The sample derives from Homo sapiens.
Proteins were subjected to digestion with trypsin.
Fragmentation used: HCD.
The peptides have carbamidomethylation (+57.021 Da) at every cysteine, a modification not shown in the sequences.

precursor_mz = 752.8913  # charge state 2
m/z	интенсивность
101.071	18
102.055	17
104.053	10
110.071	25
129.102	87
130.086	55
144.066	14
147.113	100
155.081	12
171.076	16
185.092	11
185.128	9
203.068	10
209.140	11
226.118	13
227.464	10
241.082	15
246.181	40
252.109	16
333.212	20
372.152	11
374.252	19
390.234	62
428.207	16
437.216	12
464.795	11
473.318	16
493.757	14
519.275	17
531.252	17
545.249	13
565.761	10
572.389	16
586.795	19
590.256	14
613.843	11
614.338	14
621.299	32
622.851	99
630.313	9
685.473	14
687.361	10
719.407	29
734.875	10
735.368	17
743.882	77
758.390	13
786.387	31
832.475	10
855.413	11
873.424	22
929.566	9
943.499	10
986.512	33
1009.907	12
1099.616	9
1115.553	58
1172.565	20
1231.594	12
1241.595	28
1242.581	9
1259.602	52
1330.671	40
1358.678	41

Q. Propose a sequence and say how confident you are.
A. MEQRQISLEGSVK (confidence 99%)

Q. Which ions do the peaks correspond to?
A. {"Imm-Q": 101.071, "Imm-E": 102.055, "Imm-M": 104.053, "y1-H2O": 129.102, "y1-NH3": 130.086, "y1": 147.113, "y2": 246.181, "y3": 333.212, "y4": 390.234, "b7-H2O++": 428.207, "b7++": 437.216, "b8++": 493.757, "y5": 519.275, "b4": 545.249, "b10++": 586.795, "y11-H2O++": 613.843, "y11-NH3++": 614.338, "b11-H2O++": 621.299, "y11++": 622.851, "b11++": 630.313, "parent-H2O++": 743.882, "b6": 786.387, "y8": 832.475, "b7-H2O": 855.413, "b7": 873.424, "y9-NH3": 943.499, "b8": 986.512, "y10-NH3": 1099.616, "b9": 1115.553, "b10": 1172.565, "b11-H2O": 1241.595, "b11-NH3": 1242.581, "b11": 1259.602, "a12": 1330.671, "b12": 1358.678}

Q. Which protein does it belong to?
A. Caveolae-associated protein 2 (CAVIN2, O95810), residues 79 to 91.

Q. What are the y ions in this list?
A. y1, y2, y3, y4, y5, y8 and y11.